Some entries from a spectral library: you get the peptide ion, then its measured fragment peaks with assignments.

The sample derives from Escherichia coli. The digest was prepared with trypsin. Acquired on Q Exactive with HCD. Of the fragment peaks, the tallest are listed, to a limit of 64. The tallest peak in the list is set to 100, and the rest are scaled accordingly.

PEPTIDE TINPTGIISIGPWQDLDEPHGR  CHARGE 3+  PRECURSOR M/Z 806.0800
-----
(167.0930, 9)
(169.1336, 13)
(171.1129, 8) int(GI)
(175.1189, 32) y1
(187.1440, 100) a2
(195.0754, 7)
(197.1283, 13) b2-H2O
(199.1077, 7) int(PT)
(201.1233, 10) int(IS)
(212.1025, 12) int(NP)
(215.1388, 32) b2
(228.1341, 9) int(IN)
(232.1402, 14) y2
(233.1279, 22)
(234.1226, 6)
(238.1177, 9) int(PTG-H2O)
(243.1326, 6)
(256.1292, 11) int(PTG)
(261.1234, 13)
(262.1196, 6)
(278.1135, 9)
(284.1375, 7) int(PW)
(288.2027, 18)
(329.1838, 13) b3
(341.2179, 20)
(369.2136, 20) int(PTGI)
(370.1722, 9) int(NPTG)
(375.1666, 17)
(412.1996, 6) int(PWQ)
(438.2399, 6)
(465.2537, 6)
(466.2522, 54) y4
(482.2872, 27)
(483.2609, 7)
(494.2372, 8)
(522.2368, 9)
(551.3204, 7)
(569.3336, 6)
(577.2822, 7) y5-H2O
(595.2949, 37) y5
(635.3217, 6)
(668.3630, 32)
(675.3126, 9) y11^2
(703.8243, 13) y12^2
(710.3209, 20) y6
(764.3554, 6)
(767.4331, 16)
(823.4053, 20) y7
(863.4296, 11)
(895.4903, 29)
(938.4312, 27) y8
(1008.5697, 9)
(1049.4584, 9) y9-NH3
(1065.5942, 24)
(1066.4996, 11) y9
(1089.6285, 7)
(1193.6558, 9)
(1252.5735, 10) y10
(1349.6205, 21) y11
(1390.7444, 6)
(1406.6453, 41) y12
(1519.7223, 7) y13
(1606.7632, 17) y14
(1719.8516, 8) y15
-----
Posterior probability: 0.99

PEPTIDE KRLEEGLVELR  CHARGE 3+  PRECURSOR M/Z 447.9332
-----
(96.2912, 9)
(96.2979, 21)
(102.0549, 26) immonium E
(110.0713, 61)
(120.0805, 23)
(129.1022, 31)
(130.0862, 23)
(131.0816, 8)
(136.0757, 42)
(138.0659, 8)
(143.1176, 31)
(147.1125, 27)
(158.0925, 12) y1-NH3
(159.0762, 10)
(159.0920, 11)
(161.0999, 28)
(171.1123, 8)
(172.0715, 7)
(175.1187, 55) y1
(178.1336, 11)
(185.1646, 11)
(187.9609, 9)
(197.1281, 7)
(197.9440, 13)
(201.1228, 11)
(215.1393, 9)
(215.9541, 11)
(223.1547, 68)
(224.1389, 13)
(229.1186, 11)
(251.1490, 38)
(252.1331, 12)
(255.6555, 9) b4-NH3^2
(260.1966, 12)
(268.1765, 13) b2-NH3
(271.1760, 13) y2-NH3
(288.1189, 11)
(288.2023, 100) y2
(291.9304, 10)
(348.7184, 8)
(357.1990, 11) b6^2
(366.2135, 23)
(397.2367, 8)
(399.2339, 13) y3-H2O
(399.7437, 48)
(402.2130, 14)
(417.2449, 76) y3
(419.2405, 22)
(477.2434, 25)
(516.3137, 86) y4
(527.3297, 8) b4
(559.3495, 10)
(629.3902, 10) y5
(645.3349, 70)
(646.3488, 17)
(656.3677, 8) b5
(685.3987, 8) a6
(686.4150, 20) y6
(696.3605, 20) b6-NH3
(713.3937, 34) b6
(781.4459, 10)
(798.4780, 24) a7
(809.4536, 9) b7-NH3
(826.4683, 10) b7
-----
Posterior probability: 0.99